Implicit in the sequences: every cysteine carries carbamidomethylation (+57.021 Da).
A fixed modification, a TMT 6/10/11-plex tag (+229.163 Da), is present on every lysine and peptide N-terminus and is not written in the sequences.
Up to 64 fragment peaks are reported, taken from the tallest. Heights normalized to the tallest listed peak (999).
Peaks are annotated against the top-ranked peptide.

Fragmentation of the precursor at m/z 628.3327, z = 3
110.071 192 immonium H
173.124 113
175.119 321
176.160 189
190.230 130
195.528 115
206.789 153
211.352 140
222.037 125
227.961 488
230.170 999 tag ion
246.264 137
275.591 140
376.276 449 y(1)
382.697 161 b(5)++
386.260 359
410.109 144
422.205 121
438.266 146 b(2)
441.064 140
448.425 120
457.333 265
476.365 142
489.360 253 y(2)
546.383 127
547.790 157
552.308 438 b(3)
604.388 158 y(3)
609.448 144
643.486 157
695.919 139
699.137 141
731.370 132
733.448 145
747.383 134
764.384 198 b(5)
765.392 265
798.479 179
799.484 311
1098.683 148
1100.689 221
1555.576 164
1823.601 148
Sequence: HANPDQVCQDLK (confident, 99%)
Modifications: only the fixed ones
Molecular formula: C74[13C]8H133N21[15N]2O25S
Calculated monoisotopic mass: 1881.9773 Da
Error: -0.5 ppm
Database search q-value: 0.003
Residues the ladder does not order: H1-A2, P4-D5, Q6-Q9

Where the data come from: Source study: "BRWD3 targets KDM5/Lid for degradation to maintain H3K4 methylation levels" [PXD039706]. Sampled organism(s): Drosophila melanogaster. Experimental condition: material: embryos; time: 18-24 h after egg laying; extract: anti-HA immunoprecipitation; mixed conditions: BRWD3-HA IP and Oregon-R control IP, 3 replicates each. Proteolysis: trypsin. Mass spectrometer: Orbitrap Fusion. Fragmentation method: HCD.